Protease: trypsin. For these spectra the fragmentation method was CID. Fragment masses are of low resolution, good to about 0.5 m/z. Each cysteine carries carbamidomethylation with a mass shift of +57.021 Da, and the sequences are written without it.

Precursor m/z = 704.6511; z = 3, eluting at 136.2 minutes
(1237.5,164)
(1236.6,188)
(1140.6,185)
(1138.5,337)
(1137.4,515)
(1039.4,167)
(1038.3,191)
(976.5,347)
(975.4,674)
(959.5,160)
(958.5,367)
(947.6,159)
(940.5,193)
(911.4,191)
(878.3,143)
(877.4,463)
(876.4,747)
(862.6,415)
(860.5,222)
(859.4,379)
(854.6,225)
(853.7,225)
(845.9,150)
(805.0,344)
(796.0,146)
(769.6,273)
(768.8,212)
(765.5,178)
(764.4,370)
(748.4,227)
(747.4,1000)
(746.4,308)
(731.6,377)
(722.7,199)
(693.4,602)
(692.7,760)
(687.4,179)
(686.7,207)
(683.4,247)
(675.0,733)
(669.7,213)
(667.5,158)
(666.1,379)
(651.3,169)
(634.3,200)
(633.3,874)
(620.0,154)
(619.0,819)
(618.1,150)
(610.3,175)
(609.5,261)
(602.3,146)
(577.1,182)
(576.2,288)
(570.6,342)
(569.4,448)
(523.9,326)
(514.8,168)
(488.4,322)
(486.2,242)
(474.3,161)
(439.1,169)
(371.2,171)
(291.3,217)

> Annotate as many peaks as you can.
b5-18	486.2
y10(2+)	488.4
b10(2+)	569.4
y6	576.2
y12(2+)	618.1
b11(2+)	619.0
y7	633.3
y7+i	634.3
b6	651.3
y13(2+)	675.0
b12(2+)	683.4
y14(2+)	731.6
b7-18	746.4
y8	747.4
y8+i	748.4
b7	764.4
b7+i	765.5
b14(2+)	768.8
y15-18(2+)	796.0
y15(2+)	805.0
b16-18(2+)	845.9
y16(2+)	862.6
y9	876.4
y9+i	877.4
b17(2+)	911.4
y10	975.4
y10+i	976.5
b9	1038.3
b10	1137.4
b10+i	1138.5
b11	1236.6
b11+i	1237.5

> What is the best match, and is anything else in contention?
EMGADFINCVVENGGDLGSK (99%)